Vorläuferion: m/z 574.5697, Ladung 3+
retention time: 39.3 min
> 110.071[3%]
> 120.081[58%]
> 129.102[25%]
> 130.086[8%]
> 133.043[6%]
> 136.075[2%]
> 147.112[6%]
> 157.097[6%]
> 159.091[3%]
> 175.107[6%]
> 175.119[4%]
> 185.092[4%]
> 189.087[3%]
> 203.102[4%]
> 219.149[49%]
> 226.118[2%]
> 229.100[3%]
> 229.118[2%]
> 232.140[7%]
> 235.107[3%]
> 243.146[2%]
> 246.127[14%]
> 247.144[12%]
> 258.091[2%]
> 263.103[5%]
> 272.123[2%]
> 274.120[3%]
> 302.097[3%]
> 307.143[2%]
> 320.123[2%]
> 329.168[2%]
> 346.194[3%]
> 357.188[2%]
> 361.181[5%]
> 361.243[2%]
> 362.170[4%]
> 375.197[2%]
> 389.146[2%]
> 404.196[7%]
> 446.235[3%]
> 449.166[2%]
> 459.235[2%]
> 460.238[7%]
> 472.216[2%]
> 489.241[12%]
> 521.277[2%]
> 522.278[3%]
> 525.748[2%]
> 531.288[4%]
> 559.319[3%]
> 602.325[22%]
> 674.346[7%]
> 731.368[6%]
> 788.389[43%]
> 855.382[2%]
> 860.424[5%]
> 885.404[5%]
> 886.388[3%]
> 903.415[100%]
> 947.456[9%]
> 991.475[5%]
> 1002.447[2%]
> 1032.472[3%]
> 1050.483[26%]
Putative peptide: C(+57.02)LDTN(+0.98)DFC(+57.02)YKPC(+57.02)K, 80%; else something unlisted, 20%
Precursor neutral mass: 1720.687 Da
What each peak is: imm(F) at 120.081; y1-H2O at 129.102; y1-NH3 at 130.086; a1 at 133.043; imm(Y) at 136.075; y1 at 147.112; a2 at 246.127; b2 at 274.120; y2 at 307.143; b3 at 389.146; y3 at 404.196; y6 at 855.382; y7 at 1002.447

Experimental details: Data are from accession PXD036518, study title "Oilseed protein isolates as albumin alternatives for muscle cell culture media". Recorded for this sample: organism: Glycine max; material: soybean protein isolate; extract: alkaline extraction, acid precipitation, soluble at pH 7.2, ultrafiltration 3 kDa. Proteolysis was carried out with trypsin. MS2 spectra: HCD, acquired on Orbitrap Exploris 480.